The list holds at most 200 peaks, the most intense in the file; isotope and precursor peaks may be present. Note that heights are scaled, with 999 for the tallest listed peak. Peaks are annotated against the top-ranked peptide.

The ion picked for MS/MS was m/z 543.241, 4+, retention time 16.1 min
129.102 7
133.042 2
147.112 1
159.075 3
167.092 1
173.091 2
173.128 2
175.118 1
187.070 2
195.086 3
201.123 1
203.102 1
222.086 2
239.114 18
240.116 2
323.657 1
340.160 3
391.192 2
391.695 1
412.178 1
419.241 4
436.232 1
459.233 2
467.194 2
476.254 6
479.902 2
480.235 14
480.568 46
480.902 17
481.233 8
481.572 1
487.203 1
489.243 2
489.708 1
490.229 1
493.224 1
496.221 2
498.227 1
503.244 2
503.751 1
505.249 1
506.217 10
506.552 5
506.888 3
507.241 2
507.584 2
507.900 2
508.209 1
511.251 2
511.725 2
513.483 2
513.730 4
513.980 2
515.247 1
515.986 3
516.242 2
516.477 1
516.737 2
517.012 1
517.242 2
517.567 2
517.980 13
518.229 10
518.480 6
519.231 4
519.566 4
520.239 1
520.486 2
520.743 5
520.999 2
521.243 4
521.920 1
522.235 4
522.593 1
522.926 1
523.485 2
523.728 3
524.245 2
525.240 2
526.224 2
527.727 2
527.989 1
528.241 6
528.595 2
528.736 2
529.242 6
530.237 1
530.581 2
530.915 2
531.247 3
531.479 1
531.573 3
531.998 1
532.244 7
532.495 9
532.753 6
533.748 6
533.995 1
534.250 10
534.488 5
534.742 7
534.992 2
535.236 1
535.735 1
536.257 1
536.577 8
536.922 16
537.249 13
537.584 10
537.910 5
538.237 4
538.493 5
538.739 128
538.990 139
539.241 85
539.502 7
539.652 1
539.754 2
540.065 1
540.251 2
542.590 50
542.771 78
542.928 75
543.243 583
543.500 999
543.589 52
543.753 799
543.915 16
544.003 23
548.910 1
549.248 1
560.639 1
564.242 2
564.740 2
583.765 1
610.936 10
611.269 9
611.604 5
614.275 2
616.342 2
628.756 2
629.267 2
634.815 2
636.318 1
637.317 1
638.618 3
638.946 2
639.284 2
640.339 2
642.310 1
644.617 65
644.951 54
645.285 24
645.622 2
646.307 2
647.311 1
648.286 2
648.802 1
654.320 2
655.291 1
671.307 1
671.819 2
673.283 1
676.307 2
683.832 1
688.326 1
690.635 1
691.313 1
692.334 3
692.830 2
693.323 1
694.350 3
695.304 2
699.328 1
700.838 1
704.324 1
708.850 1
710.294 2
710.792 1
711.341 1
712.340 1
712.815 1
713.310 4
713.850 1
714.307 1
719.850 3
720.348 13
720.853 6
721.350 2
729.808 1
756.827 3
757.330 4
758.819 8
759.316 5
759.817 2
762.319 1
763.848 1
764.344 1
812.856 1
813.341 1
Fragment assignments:
543.243 → precursor 4+
538.990 → precursor-NH3 4+
538.739 → precursor-H2O 4+
539.241 → precursor-NH3 4+ isotope
644.617 → y16 3+
644.951 → y16 3+ isotope
645.285 → y16 3+ 2nd isotope
239.114 → b2
517.980 → y17 4+
518.229 → y17 4+ isotope
506.217 → y12 3+
610.936 → y15 3+
611.269 → y15 3+ isotope
758.819 → y12 2+
518.480 → y17 4+ 2nd isotope
506.552 → y12 3+ isotope
759.316 → y12 2+ isotope
611.604 → y15 3+ 2nd isotope
522.235 → b9 2+
513.730 → b9-NH3 2+
159.075 → TG internal
506.888 → y12 3+ 2nd isotope
340.160 → b3
391.192 → y6 2+
187.070 → GE internal
710.294 → y11 2+
564.740 → y9 2+ isotope
695.304 → b12 2+
628.756 → y10 2+
526.224 → b5
645.622 → y16 3+ 3rd isotope
759.817 → y12 2+ 2nd isotope
240.116 → b2 isotope
654.320 → b6
564.242 → y9 2+
133.042 → immonium C(cam)
436.232 → y3
549.248 → y13 3+ isotope
710.792 → y11 2+ isotope
498.227 → a5
391.695 → y6 2+ isotope
175.118 → y1
508.209 → b5-H2O
548.910 → y13 3+
636.318 → b6-H2O
Proposed sequence: THTGEKPYEC[Carbamidomethyl]GEC[Carbamidomethyl]GKNFR - almost certain
Mods: carbamidomethylation on C10 and carbamidomethylation on C13; Monoisotopic mass: 2168.9368 Da; Explained intensity: 32%; Residues the ladder does not order: G4-E5, C10-E12, C13-K15, N16-F17

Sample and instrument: Sample details: run type: standard. The technique used to fragment the peptides was HCD. The peptides are synthetic standards.